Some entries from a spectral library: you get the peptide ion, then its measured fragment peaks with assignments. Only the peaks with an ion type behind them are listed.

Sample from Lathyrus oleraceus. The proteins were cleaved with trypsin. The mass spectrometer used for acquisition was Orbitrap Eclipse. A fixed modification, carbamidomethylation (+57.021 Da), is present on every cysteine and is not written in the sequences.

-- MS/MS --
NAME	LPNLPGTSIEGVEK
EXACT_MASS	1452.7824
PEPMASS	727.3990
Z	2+
1016.527 : 100 = y10
325.188 : 40 = b3
410.277 : 18 = a4
212.103 : 18 = internal PN
670.858 : 14 = y13++
438.272 : 14 = b4
1243.655 : 8 = y12
919.474 : 8 = y9
1129.609 : 7 = y11
432.246 : 7 = y4
508.768 : 6 = y10++
561.289 : 5 = y5
183.149 : 5 = a2
211.144 : 5 = b2
998.516 : 4 = y10-H2O
761.405 : 4 = y7
585.290 : 3 = internal PGTSIE
718.886 : 3 = parent-NH3++
258.145 : 3 = y2-H2O
307.177 : 3 = b3-H2O
297.193 : 3 = a3
565.311 : 2 = y11++
276.155 : 2 = y2
129.102 : 2 = y1-H2O
662.347 : 2 = y13-NH3++
780.428 : 2 = b8
862.451 : 2 = y8
147.113 : 2 = y1
674.373 : 2 = y6
718.389 : 1 = parent-H2O++
499.764 : 1 = y10-H2O++
184.108 : 1 = internal PN-CO
256.130 : 1 = internal PGT
893.508 : 1 = b9
308.161 : 1 = b3-NH3
P(correct): 0.99

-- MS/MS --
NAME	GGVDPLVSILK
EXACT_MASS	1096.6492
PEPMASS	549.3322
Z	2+
769.518 : 100 = y7
884.544 : 41 = y8
385.263 : 36 = y7++
460.313 : 20 = y4
329.145 : 18 = b4
559.381 : 18 = y5
215.102 : 16 = internal VD
672.465 : 14 = y6
214.118 : 13 = b3
86.096 : 13 = immonium L/I
129.101 : 12 = y1-H2O
147.112 : 11 = y1
183.149 : 8 = internal PL-CO
211.143 : 8 = internal PL
397.244 : 7 = internal PLVS
186.123 : 7 = a3
260.196 : 7 = y2
310.212 : 7 = internal PLV
130.085 : 6 = y1-NH3
510.329 : 6 = internal PLVSI
326.171 : 6 = internal DPL
169.097 : 5 = internal VS-H2O
623.412 : 5 = internal PLVSIL
442.776 : 5 = y8++
84.080 : 5 = immonium K-NH3
272.124 : 5 = internal GVD
373.281 : 3 = y3
187.107 : 3 = internal VS
201.122 : 3 = internal SI
751.508 : 3 = y7-H2O
185.091 : 2 = internal DP-CO
87.055 : 2 = a2
213.086 : 2 = internal DP
115.050 : 2 = b2
540.325 : 2 = parent-H2O++
638.346 : 2 = b7
157.096 : 2 = internal GV
P(correct): 0.99